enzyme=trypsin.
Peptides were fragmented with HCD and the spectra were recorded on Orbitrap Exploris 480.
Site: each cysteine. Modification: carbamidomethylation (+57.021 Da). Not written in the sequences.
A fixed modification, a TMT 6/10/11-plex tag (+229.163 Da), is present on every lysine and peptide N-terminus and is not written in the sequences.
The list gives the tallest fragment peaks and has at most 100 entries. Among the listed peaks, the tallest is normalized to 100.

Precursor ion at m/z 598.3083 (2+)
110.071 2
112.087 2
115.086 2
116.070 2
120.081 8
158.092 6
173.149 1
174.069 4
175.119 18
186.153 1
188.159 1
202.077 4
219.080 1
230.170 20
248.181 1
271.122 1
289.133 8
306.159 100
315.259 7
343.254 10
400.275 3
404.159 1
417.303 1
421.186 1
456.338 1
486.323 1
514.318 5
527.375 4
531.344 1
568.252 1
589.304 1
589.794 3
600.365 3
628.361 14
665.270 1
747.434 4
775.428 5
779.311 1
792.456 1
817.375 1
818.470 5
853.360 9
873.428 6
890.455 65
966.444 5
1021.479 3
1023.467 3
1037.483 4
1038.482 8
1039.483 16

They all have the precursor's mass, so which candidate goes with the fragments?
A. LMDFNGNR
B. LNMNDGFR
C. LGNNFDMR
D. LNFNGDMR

C - LGNNFDMR.

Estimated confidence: 99%
What each peak is:
m/z 112.087: imm. R-NH3
m/z 120.081: imm. F
m/z 158.092: y(1)-NH3
m/z 175.119: y(1)
m/z 230.170: cleaved tag
m/z 289.133: y(2)-NH3
m/z 306.159: y(2)
m/z 315.259: a(1)
m/z 343.254: b(1)
m/z 400.275: b(2)
m/z 404.159: y(3)-NH3
m/z 421.186: y(3)
m/z 486.323: a(3)
m/z 514.318: b(3)
m/z 568.252: y(4)
m/z 589.304: parent-H2O++
m/z 589.794: parent-NH3++
m/z 600.365: a(4)
m/z 628.361: b(4)
m/z 665.270: y(5)-NH3
m/z 747.434: a(5)
m/z 775.428: b(5)
m/z 779.311: y(6)-NH3
m/z 853.360: y(7)
m/z 873.428: b(6)-NH3
m/z 890.455: b(6)